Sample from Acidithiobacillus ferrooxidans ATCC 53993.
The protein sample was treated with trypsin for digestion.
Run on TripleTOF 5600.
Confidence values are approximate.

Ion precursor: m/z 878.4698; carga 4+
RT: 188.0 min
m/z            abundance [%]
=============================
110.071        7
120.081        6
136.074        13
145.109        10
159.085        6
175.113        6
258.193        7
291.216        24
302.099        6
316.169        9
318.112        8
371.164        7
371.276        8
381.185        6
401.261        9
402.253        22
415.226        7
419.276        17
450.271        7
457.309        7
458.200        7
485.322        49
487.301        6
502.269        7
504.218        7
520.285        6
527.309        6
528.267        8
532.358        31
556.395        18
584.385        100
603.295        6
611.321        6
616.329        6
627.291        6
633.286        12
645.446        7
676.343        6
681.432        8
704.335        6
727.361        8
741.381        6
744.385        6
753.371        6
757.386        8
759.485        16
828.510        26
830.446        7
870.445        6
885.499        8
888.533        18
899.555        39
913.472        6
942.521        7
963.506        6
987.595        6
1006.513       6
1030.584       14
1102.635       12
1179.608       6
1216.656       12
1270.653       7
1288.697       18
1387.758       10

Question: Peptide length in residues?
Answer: 30 residues in total.

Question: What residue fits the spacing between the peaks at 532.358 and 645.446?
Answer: The peaks are 113.088 apart, matching leucine or isoleucine (L/I) with residue mass 113.084.

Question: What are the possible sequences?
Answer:
- [iTRAQ4plex]-LLNVPFAMADATTLTEAGYVGEDVENIIQK[iTRAQ4plex] (0.99)

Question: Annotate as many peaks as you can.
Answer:
- 120.081: immonium F
- 136.074: immonium Y
- 145.109: tag ion
- 258.193: b1
- 291.216: y1
- 302.099: int GED
- 318.112: int MAD
- 371.276: b2
- 401.261: y2-H2O
- 402.253: y2-NH3
- 419.276: y2
- 485.322: b3
- 532.358: y3
- 556.395: a4
- 584.385: b4
- 616.329: y9^2
- 645.446: y4
- 681.432: b5
- 757.386: y27^4
- 759.485: y5
- 828.510: b6
- 888.533: y6
- 899.555: b7
- 987.595: y7
- 1030.584: b8
- 1102.635: y8
- 1216.656: b10
- 1270.653: b11-NH3
- 1288.697: y10
- 1387.758: y11